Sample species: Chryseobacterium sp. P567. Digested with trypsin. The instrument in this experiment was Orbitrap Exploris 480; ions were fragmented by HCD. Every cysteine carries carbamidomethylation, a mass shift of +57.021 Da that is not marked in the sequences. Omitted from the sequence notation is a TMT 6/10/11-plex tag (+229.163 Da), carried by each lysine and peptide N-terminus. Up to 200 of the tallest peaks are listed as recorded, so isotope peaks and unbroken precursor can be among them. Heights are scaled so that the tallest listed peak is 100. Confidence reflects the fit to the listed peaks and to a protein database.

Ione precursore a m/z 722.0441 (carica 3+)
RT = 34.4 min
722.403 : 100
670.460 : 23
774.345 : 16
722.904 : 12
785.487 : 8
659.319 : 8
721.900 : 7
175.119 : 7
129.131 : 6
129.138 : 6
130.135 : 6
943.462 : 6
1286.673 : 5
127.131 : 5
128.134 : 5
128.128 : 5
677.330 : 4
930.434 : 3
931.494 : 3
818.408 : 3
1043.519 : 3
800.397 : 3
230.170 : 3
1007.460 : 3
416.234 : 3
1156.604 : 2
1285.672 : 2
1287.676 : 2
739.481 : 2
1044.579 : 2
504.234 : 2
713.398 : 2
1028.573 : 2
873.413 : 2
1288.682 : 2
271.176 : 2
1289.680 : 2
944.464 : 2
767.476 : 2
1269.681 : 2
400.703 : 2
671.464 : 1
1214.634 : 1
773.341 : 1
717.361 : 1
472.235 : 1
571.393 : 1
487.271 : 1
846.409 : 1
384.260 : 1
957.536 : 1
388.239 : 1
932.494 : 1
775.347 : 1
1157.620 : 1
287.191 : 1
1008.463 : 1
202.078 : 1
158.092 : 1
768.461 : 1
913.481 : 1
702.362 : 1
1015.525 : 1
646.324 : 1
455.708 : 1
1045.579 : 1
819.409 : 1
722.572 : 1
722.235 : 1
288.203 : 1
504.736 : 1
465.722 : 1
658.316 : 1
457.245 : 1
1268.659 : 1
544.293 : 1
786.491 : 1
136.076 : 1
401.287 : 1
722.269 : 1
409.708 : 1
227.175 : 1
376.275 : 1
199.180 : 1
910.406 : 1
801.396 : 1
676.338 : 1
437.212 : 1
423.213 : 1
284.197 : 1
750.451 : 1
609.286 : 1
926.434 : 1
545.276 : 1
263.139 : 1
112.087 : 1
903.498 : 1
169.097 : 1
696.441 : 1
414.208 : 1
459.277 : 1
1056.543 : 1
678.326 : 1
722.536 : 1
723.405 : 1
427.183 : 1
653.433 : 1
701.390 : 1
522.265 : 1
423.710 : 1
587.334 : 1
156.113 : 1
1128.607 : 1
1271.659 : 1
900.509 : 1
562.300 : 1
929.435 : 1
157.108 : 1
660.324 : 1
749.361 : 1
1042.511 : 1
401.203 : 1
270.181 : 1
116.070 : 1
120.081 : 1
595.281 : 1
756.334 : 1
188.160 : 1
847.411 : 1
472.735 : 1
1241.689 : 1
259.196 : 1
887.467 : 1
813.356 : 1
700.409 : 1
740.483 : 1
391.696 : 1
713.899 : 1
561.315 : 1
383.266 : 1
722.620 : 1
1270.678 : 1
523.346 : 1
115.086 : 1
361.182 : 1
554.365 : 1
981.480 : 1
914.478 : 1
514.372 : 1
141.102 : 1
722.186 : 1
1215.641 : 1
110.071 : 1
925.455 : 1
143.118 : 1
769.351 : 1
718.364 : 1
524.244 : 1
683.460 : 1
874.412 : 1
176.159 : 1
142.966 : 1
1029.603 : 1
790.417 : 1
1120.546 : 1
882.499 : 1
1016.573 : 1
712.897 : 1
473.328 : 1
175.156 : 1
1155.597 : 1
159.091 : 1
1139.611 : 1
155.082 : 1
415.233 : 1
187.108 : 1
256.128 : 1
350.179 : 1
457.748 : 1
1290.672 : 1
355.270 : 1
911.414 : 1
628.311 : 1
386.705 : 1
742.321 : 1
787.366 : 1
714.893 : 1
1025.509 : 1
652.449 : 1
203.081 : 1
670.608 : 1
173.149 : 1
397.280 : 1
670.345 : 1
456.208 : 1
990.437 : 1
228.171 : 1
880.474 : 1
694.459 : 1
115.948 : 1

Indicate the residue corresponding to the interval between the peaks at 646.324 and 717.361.
gap=71.037; residue=alanine (A); residue mass=71.037

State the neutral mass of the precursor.
Multiplying (m/z − 1.00728) by 3 gives a neutral mass of 2163.110 Da.

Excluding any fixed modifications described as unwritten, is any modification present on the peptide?
Yes - oxidation on M13.

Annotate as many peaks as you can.
mz,ion
175.119,y1 +R
361.182,y3 +GE
524.244,y4 +Y
595.281,y5 +A
742.321,y6 +M[Oxidation]
813.356,y7 +A
910.406,y8 +P
455.708,y8²⁺
1007.460,y9 +P
504.234,y9²⁺
1120.546,y10 +I
416.234,b2 +EG
545.276,b3 +E
646.324,b4 +T
717.361,b5 +A
818.408,b6 +T
931.494,b7 +L
1044.579,b8 +L
157.108,y1-H2O
158.092,y1-NH3
749.361,y7-CH4SO
846.409,y8-CH4SO
423.710,y8-CH4SO²⁺
943.462,y9-CH4SO
990.437,y9-NH3
472.235,y9-CH4SO²⁺
1056.543,y10-CH4SO
628.311,b4-H2O
800.397,b6-H2O
913.481,b7-H2O
388.239,a2
790.417,a6
903.498,a7
112.087,imm. R-NH3
136.076,imm. Y
230.170,cleaved tag
127.131,reporter
128.128,reporter
128.134,reporter
129.131,reporter
129.138,reporter
130.135,reporter
456.208,y8²⁺ isotope
472.735,y9-CH4SO²⁺ isotope
504.736,y9²⁺ isotope
718.364,b5 isotope
801.396,b6-H2O isotope
819.409,b6 isotope
847.411,y8-CH4SO isotope
911.414,y8 isotope
914.478,b7-H2O isotope
932.494,b7 isotope
944.464,y9-CH4SO isotope
1008.463,y9 isotope
1045.579,b8 isotope

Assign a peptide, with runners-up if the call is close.
EGETATLLIPPAM[Oxidation]AYGER (98%)

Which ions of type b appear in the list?
b2, b3, b4, b5, b6, b7 and b8.

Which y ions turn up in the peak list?
y1, y3, y4, y5, y6, y7, y8, y9 and y10.

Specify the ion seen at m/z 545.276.
Assignment for m/z 545.276: b3, i.e. the first 3 residues (EGE), charge 1+.

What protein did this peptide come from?
peptidylprolyl isomerase (EG352_01570, A0AAD1DY86, Chryseobacterium indologenes), residues 315 to 332; the same sequence is also encoded elsewhere (other genes: 1).